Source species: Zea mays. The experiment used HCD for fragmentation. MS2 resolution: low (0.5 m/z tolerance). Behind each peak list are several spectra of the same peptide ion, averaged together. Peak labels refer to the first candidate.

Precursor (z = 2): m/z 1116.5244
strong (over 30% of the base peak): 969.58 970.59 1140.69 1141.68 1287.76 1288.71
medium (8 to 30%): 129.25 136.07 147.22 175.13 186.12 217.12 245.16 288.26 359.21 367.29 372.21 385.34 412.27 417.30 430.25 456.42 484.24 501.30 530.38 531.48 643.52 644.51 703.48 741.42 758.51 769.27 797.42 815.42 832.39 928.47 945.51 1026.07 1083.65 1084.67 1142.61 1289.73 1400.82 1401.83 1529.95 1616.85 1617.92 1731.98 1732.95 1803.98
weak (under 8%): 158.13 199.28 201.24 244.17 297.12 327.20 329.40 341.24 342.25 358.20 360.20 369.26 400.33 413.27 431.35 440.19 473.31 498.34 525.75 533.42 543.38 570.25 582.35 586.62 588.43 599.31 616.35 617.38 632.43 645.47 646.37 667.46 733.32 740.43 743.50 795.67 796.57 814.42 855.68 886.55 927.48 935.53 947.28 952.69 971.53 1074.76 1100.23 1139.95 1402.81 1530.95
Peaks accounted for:
969.58 → y8
1140.69 → y10
1287.76 → y11
1141.68 → y10 M+1
970.59 → y8 M+1
1288.71 → y11 M+1
288.26 → y2
1400.82 → y12
359.21 → b3
175.13 → y1
643.52 → y5
1401.83 → y12 M+1
417.30 → y3
430.25 → b4
530.38 → y4
1083.65 → y9
245.16 → b2
1084.67 → y9 M+1
501.30 → b5
1616.85 → y14
1617.92 → y14 M+1
832.39 → b8
758.51 → y6
945.51 → b9
1732.95 → y15 M+1
815.42 → b8-NH3
1731.98 → y15
1529.95 → y13
703.48 → b7
217.12 → a2
531.48 → y4 M+1
412.27 → b4-H2O
484.24 → b5-NH3
928.47 → b9-NH3
741.42 → y6-NH3
1530.95 → y13 M+1
341.24 → b3-H2O
814.42 → b8-H2O
599.31 → b6-NH3
158.13 → y1-NH3
473.31 → a5
616.35 → b6
360.20 → b3 M+1
400.33 → y3-NH3
740.43 → y6-H2O
927.48 → b9-H2O
588.43 → a6
431.35 → b4 M+1
Possible peptides:
1) DENAADSELFGNPNDILELR (99%)
Modifications: none; Calculated monoisotopic mass: 2231.0342 Da; Intensity explained: 70%; Order not shown by the fragments: D1-E2, P13-N14